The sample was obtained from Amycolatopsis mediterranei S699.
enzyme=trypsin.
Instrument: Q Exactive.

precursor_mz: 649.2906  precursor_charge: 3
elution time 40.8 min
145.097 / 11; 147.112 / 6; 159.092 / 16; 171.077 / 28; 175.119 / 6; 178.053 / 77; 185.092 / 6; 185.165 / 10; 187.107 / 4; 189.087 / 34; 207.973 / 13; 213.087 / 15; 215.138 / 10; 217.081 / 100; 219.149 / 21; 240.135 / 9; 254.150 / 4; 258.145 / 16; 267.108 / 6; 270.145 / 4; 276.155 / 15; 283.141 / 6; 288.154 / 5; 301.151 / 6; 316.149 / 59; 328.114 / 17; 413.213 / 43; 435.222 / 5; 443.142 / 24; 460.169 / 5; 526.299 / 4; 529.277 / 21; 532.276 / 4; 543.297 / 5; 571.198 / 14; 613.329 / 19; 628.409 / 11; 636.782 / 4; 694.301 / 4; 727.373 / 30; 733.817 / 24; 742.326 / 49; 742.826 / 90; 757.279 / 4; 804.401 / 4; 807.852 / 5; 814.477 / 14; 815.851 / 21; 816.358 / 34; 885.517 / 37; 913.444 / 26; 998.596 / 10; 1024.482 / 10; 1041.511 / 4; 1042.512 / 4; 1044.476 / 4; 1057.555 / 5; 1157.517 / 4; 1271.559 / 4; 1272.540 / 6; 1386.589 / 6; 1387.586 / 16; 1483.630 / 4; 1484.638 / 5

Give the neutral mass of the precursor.
1944.850 Da, which is the difference m/z − 1.00728 multiplied by 3.

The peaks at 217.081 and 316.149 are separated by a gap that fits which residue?
The residue matching the gap of 99.068 is valine (V), residue mass 99.068.

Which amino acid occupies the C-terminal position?
K, that is, lysine.

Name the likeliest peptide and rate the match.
{"TDVFPDDDQWNSIHEK": "very high"}

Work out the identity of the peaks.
{"147.112": "y1", "276.155": "y2", "413.213": "y3", "526.299": "y4", "613.329": "y5", "727.373": "y6", "913.444": "y7", "1041.511": "y8", "1271.559": "y10", "1386.589": "y11", "1483.630": "y12", "742.326": "y12^2+", "815.851": "y13^2+", "217.081": "b2", "316.149": "b3", "258.145": "y2-H2O", "1024.482": "y8-NH3", "733.817": "y12-NH3^2+", "189.087": "a2", "288.154": "a3", "185.092": "PD-CO internal", "213.087": "PD internal", "267.108": "HE internal", "328.114": "PDD internal", "443.142": "PDDD internal", "571.198": "PDDDQ internal", "757.279": "PDDDQW internal", "159.092": "immonium W", "816.358": "y13^2+ M+1", "1042.512": "y8 M+1", "1484.638": "y12 M+1"}

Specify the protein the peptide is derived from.
Glutathionylspermidine synthase (RAM_00960, A0A9R0NQC6), residues 141 to 156.

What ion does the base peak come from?
The ion observed at m/z 217.081 is b2. It represents the first 2 residues (TD), charge 1+.